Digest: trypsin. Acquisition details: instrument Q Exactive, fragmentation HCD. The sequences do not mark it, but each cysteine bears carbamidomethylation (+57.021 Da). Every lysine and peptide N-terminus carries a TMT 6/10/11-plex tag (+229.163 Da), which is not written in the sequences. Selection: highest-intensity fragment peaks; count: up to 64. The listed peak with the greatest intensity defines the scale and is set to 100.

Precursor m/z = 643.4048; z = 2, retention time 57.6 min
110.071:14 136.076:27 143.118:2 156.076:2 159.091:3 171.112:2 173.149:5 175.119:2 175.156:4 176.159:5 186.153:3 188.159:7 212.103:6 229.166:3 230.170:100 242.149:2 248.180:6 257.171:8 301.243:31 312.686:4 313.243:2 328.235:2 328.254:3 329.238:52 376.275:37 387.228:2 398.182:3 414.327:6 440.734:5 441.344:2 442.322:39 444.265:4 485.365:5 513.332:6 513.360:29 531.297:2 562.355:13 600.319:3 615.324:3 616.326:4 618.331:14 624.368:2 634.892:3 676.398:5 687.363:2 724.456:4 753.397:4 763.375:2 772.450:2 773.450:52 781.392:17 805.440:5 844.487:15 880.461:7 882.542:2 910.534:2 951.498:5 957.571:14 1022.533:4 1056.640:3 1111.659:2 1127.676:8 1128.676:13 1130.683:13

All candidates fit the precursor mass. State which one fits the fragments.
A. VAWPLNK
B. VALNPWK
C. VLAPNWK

C, i.e. VLAPNWK.

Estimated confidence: near certain
Peak annotations: {"imm. W": 159.091, "internal PN": 212.103, "whole tag": 230.170, "a1": 301.243, "b1": 329.238, "y1": 376.275, "y4^2+": 387.228, "internal PNW": 398.182, "a2": 414.327, "b2": 442.322, "a3": 485.365, "b3": 513.360, "y2": 562.355, "precursor-17^2+": 634.892, "y3": 676.398, "b5": 724.456, "y4": 773.450, "y5": 844.487, "a6": 882.542, "b6": 910.534, "y6": 957.571}